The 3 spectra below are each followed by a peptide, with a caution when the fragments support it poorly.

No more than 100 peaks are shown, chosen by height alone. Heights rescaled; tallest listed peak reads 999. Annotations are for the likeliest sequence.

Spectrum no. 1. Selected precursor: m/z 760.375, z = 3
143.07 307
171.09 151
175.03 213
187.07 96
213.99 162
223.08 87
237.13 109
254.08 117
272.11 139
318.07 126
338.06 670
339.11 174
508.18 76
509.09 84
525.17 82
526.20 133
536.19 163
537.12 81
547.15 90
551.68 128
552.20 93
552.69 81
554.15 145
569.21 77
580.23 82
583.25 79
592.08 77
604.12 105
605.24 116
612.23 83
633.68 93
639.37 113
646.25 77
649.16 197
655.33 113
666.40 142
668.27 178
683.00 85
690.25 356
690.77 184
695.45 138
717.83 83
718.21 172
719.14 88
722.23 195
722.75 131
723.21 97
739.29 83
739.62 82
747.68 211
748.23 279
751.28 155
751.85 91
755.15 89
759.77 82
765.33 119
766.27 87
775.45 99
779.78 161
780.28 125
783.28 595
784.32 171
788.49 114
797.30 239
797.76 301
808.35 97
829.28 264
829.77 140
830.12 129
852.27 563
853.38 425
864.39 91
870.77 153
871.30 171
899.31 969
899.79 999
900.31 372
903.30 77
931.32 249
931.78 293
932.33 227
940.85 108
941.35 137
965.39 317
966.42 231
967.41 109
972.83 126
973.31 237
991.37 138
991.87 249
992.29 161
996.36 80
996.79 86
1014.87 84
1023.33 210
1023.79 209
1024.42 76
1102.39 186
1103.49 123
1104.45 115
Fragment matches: no ion series assigned
Candidate: no peptide assigned

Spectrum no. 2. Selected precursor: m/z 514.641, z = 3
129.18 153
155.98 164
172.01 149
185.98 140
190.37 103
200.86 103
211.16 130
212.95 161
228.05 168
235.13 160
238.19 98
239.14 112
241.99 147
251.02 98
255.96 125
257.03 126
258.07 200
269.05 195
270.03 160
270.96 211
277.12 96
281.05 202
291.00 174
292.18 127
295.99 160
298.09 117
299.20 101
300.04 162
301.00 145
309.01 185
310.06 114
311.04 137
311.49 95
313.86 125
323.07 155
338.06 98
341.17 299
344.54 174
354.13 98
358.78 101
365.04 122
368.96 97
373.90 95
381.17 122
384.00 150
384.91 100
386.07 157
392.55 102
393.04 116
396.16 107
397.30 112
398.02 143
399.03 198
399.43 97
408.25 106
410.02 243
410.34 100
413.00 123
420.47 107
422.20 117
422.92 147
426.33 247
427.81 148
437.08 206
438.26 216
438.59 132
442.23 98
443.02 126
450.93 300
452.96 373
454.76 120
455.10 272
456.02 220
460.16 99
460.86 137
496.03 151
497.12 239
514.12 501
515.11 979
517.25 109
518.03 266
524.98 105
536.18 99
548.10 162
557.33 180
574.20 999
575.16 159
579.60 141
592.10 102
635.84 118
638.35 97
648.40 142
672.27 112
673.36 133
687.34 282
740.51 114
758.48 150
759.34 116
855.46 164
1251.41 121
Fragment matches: no ion series assigned
Candidate: unknown

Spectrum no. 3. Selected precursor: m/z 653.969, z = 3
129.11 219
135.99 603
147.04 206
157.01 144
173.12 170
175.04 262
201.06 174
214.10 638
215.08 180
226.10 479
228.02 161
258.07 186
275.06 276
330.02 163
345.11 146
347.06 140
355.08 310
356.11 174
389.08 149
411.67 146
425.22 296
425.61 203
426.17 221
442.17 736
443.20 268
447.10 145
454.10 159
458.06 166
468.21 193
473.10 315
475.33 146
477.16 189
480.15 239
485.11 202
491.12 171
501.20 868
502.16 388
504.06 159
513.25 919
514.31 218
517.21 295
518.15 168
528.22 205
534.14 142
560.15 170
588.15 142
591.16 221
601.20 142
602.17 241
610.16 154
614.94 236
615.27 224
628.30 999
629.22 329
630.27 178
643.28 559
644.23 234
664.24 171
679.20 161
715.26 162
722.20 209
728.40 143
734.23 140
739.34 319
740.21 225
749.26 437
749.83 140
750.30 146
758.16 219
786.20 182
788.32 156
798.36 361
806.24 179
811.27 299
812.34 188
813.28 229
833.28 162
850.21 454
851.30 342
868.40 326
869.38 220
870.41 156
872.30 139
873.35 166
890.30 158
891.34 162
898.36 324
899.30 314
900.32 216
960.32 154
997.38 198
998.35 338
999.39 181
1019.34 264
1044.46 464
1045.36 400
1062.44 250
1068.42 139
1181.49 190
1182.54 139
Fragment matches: no ion series assigned
Candidate: not identified

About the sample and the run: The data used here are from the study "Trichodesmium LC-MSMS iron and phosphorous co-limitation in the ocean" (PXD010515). The sample originates from Trichodesmium erythraeum IMS101. Sample conditions: strain: IMS101. Proteolysis: trypsin. The mass spectrometer used for acquisition was Orbitrap Fusion. Fragment m/z values are accurate only to about 0.5.